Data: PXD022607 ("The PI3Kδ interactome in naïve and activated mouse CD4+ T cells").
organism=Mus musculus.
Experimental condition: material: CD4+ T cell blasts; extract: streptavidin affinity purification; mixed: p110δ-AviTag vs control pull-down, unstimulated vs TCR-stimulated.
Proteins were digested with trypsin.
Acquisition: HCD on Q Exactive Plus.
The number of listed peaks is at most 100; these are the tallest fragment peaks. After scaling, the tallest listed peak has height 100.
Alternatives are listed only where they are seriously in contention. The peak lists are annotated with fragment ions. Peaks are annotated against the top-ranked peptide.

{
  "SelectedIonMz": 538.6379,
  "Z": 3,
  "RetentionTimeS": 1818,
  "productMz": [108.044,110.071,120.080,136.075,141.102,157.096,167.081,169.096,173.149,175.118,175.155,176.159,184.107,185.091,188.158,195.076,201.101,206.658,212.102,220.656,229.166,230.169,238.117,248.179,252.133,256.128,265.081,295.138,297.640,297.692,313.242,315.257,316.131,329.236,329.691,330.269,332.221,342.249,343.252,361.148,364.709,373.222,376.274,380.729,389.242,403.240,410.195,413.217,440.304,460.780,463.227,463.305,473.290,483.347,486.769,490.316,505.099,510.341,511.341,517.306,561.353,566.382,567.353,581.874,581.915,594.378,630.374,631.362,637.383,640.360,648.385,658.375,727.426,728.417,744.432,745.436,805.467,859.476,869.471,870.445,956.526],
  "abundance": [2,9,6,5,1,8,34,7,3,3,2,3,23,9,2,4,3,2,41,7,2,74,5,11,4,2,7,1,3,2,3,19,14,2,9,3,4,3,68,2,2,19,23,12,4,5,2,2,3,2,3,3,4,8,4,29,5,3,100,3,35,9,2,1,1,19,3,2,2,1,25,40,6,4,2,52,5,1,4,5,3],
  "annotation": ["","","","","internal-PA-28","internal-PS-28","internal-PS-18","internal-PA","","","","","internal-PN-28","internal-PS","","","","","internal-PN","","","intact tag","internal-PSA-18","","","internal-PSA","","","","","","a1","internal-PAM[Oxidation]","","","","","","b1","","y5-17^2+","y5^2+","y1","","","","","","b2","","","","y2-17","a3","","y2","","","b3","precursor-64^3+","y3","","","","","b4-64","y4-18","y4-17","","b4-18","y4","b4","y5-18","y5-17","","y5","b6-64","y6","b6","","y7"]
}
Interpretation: [TMT6plex]-IPAM[Oxidation]PNPSANK[TMT6plex] [very strong, 99%]
Chemical formula: C65[13C]8H122N16[15N]2O20S
Intensity explained: 80%
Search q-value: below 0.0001
From protein: 2'-5'-oligoadenylate synthase 3 (Oas3, Q8VI93)
Taxon: Mus musculus
Precursor neutral mass: 1612.892 Da
Order taken from the database: none